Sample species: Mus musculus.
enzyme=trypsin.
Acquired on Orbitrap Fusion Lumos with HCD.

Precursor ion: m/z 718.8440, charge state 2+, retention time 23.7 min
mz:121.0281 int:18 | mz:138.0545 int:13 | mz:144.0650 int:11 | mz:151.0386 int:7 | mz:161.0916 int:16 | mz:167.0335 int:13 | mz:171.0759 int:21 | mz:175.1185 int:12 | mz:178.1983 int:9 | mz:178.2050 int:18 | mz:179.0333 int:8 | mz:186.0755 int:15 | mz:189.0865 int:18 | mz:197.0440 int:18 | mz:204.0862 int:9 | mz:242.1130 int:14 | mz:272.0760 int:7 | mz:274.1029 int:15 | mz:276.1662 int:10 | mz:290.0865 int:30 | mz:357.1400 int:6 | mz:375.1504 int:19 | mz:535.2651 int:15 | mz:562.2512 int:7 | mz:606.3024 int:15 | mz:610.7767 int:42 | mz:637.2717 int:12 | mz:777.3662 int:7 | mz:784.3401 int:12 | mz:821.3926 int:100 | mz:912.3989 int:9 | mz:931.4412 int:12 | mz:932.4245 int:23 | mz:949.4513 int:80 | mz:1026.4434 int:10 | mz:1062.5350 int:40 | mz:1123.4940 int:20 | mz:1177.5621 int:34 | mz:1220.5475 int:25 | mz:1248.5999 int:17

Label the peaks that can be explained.
161.09 → a_2
171.08 → b_2-H2O
175.12 → y_1
189.09 → b_2
242.11 → b_3-H2O
274.10 → SAD internal
276.17 → y_2
357.14 → b_4-H2O
375.15 → b_4
535.27 → y_4
606.30 → y_5
821.39 → y_7
931.44 → y_8-H2O
932.42 → y_8-NH3
949.45 → y_8
1062.54 → y_9
1177.56 → y_10
1248.60 → y_11

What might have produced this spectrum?
TSADLQTNAC(cam)VTR, probability 99%

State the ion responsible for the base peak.
Identity of m/z 821.3926: y_7 - the last 7 residues (TNACVTR), charge 1+.

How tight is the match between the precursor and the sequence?
The calculated m/z is 718.8435, so the error is +0.6 ppm.